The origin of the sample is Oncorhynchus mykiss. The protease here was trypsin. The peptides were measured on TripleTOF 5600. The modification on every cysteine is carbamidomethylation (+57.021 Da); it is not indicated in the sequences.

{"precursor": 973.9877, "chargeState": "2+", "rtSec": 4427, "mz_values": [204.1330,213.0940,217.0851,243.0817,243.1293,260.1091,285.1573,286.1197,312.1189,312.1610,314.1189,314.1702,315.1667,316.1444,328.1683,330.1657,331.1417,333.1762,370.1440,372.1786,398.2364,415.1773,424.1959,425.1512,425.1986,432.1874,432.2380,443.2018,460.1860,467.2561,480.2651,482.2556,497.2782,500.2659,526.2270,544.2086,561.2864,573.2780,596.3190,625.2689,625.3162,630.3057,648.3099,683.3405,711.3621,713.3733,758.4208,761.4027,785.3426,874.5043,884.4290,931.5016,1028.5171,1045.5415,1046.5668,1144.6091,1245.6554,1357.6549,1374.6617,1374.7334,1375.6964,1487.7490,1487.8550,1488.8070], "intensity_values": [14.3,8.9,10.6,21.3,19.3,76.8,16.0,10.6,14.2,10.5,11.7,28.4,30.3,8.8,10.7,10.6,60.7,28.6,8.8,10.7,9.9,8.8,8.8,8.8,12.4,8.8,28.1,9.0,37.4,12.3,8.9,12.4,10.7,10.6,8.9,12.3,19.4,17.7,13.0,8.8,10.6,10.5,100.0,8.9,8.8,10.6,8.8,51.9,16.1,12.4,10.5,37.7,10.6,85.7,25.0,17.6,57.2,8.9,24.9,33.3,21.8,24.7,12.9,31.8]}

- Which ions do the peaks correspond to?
  204.1330: y2, 333.1762: y3, 432.2380: y4, 561.2864: y5, 648.3099: y6, 761.4027: y7, 874.5043: y8, 931.5016: y9, 1045.5415: y10, 1144.6091: y11, 1245.6554: y12, 1374.7334: y13, 260.1091: b2, 331.1417: b3, 460.1860: b4, 573.2780: b5, 315.1667: y3-18, 316.1444: y3-17, 630.3057: y6-18, 1028.5171: y10-17, 243.0817: b2-17, 314.1189: b3-17, 785.3426: b7-18, 884.4290: b8-18, 432.1874: a4, 285.1573: int NGL, 314.1702: int AEL, 330.1657: int ETV, 398.2364: int NGLL, 415.1773: int EVEG

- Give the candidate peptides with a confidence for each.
  MQAELETVNGLLSEVEGK
ID confidence: secure

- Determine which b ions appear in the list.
  b2, b3, b4 and b5.

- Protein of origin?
  Myosin-9 (LOC110486511, A0A8C7RA30), residues 1296 to 1313; the same sequence is also encoded elsewhere (other genes: 3).